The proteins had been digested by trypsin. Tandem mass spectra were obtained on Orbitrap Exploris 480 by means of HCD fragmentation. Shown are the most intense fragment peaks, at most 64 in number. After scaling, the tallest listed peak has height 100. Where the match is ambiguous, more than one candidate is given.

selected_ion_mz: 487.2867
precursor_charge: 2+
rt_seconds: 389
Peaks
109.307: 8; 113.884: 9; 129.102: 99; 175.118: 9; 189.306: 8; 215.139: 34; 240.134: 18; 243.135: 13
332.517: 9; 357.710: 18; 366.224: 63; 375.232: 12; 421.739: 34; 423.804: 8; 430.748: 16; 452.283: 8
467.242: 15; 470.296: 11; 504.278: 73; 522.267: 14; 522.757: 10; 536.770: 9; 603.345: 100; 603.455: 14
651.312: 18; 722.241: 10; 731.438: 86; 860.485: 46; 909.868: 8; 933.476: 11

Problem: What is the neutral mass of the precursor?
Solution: By the relation M = (m/z − 1.00728) × 2, M is 972.559 Da.

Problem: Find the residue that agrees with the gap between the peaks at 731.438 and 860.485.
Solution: Between the peaks lies a gap of 129.047, matching glutamate (E), for which the residue mass is 129.043.

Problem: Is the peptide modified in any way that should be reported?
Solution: No modifications to list.

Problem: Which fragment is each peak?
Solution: y1 175.12, y3 375.23, y4 504.28, y5 603.35, y6 731.44, y6(2+) 366.22, y7 860.49, y7(2+) 430.75, b2 243.14, b4 470.30, y6-NH3(2+) 357.71, y7-H2O(2+) 421.74, b4-H2O 452.28, a2 215.14

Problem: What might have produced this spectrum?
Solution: IEKVEVTR
Probability correct: 99%

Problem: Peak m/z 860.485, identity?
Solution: The signal at m/z 860.485 corresponds to y7, namely the last 7 residues (EKVEVTR), charge 1+.

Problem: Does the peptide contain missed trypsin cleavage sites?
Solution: 1 found, after K3.

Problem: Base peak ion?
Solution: The m/z 603.345 peak is y5, meaning the last 5 residues (VEVTR), charge 1+.

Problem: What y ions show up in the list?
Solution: y1, y3, y4, y5, y6 and y7.